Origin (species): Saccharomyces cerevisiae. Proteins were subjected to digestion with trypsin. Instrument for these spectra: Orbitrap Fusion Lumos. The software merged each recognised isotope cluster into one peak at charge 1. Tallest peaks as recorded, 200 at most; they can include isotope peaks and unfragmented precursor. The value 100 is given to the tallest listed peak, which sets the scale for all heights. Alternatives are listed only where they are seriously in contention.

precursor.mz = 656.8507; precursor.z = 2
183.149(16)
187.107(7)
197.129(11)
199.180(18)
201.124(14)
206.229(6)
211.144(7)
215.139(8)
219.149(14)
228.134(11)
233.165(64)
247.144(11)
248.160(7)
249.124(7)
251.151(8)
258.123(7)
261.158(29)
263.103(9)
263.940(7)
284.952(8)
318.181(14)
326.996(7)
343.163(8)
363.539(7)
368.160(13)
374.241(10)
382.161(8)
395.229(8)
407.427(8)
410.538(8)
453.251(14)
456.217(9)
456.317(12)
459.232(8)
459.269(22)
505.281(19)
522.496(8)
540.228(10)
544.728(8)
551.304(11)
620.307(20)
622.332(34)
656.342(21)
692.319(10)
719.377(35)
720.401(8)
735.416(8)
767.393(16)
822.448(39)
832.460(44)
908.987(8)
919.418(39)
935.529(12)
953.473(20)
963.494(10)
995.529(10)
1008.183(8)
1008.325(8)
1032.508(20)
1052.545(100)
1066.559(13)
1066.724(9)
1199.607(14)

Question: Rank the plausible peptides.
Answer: LFGYIVDMINK
Assignment confidence: confident

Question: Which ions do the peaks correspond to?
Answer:
- 233.165: a2
- 261.158: b2
- 318.181: b3
- 368.160: internal-FGY
- 374.241: y3
- 505.281: y4
- 620.307: y5
- 719.377: y6
- 832.460: y7
- 995.529: y8
- 1052.545: b9
- 1199.607: y10

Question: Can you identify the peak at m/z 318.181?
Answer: For m/z 318.181, the assignment is b3: the first 3 residues (LFG), charge 1+.

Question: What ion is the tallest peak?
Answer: mz=1052.545; ion=b9; description=the first 9 residues (LFGYIVDMI), charge 1+

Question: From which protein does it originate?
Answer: Myosin-1 (MYO1, P08964), residues 438 to 448.